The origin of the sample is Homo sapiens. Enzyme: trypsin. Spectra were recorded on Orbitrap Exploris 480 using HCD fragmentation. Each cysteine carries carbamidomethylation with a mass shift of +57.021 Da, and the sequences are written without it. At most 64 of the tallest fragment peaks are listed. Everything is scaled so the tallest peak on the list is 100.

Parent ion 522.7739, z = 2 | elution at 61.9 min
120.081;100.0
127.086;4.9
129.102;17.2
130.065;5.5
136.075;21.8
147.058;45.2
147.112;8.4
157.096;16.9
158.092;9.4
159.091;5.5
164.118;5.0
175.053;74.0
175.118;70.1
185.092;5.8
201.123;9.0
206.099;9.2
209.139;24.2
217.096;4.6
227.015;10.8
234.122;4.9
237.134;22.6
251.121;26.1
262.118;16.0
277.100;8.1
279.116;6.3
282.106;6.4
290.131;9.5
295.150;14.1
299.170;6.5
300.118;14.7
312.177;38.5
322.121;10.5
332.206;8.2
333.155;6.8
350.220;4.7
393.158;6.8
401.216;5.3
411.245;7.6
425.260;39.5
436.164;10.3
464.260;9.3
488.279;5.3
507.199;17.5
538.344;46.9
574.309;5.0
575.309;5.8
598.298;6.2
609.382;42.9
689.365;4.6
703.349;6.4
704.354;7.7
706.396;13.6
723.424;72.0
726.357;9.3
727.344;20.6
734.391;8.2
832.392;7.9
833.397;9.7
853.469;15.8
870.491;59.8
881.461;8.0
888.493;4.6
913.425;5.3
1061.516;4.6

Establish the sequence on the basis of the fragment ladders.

The precursor, m/z 522.7739 with charge state 2+, has neutral mass 1043.533 Da.

The y series is read from the C-terminus and starts from water plus a proton (19.018):
y1 175.118: +156.100 = R
y2 312.177: +137.059 = H
y3 425.260: +113.083 = L/I
y4 538.344: +113.084 = L/I
y5 609.382: +71.038 = A
y6 723.424: +114.042 = N
y7 870.491: +147.067 = F
What remains between the final y ion and the whole peptide (MH+)? 174.05 = perhaps S + S

Reading the b ions from the N-terminus, with a proton (1.007) as the start:
b 175.053: +174.046 = perhaps S + S
b 322.121: +147.068 = F
b 436.164: +114.043 = N
b 507.199: +71.035 = A

Partial sequence: [174.046 Da]FNALLHR. Mass does not tell L from I, so L stands for either.

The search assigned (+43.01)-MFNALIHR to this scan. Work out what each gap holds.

- (+43.01)-M: calculated 174.046, observed 174.046
Its calculated mass is 1043.533 Da, and the precursor gives 1043.533.

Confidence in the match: 90%
Fragment annotation: 120.081 imm. F | 147.058 a1 | 158.092 y1-NH3 | 175.053 b1 | 175.118 y1 | 234.122 internal FN-CO | 262.118 internal FN | 295.150 y2-NH3 | 299.170 internal NAL | 312.177 y2 | 322.121 b2 | 333.155 internal FNA | 425.260 y3 | 436.164 b3 | 507.199 b4 | 538.344 y4 | 609.382 y5 | 706.396 y6-NH3 | 723.424 y6 | 853.469 y7-NH3 | 870.491 y7